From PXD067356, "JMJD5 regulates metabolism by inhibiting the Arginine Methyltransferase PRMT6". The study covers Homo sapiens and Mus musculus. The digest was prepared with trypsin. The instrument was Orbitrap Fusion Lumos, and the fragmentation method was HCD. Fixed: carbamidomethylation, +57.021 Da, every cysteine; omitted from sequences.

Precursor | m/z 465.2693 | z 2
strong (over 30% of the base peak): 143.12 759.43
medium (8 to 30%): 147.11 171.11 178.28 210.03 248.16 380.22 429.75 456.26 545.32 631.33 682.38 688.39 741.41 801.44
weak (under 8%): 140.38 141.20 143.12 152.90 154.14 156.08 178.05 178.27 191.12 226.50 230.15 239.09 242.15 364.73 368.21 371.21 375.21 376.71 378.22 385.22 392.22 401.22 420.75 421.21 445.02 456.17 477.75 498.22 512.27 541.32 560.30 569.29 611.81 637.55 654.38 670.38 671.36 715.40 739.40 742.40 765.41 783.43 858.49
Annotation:
147.11 → y1 +K
248.16 → y2 +T
385.22 → y3 +H
541.32 → y4 +R
688.39 → y5 +F
759.43 → y6 +A
380.22 → y6(2+)
858.49 → y7 +V
429.75 → y7(2+)
171.11 → b2 +AV
242.15 → b3 +A
545.32 → b5 +FR
682.38 → b6 +H
783.43 → b7 +T
392.22 → b7(2+)
230.15 → y2-H2O
670.38 → y5-H2O
671.36 → y5-NH3
741.41 → y6-H2O
742.40 → y6-NH3
420.75 → y7-H2O(2+)
765.41 → b7-H2O
143.12 → a2
654.38 → a6
456.26 → precursor-H2O(2+)
375.21 → internal AFR
512.27 → internal AFRH
Candidates, best first:
- AVAFRHTK (prob. 99%)
Mods: none | Formula: C42H68N14O10 | Calculated mass: 928.5243 Da | Precursor error: -0.3 ppm | Bonds covered: 7 of 7 | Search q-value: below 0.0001 | Source protein: Synergin gamma (SYNRG, Q9UMZ2) | Location: 797-804 | Species: Homo sapiens | Observed mass: 928.524 Da | Order taken from the database: none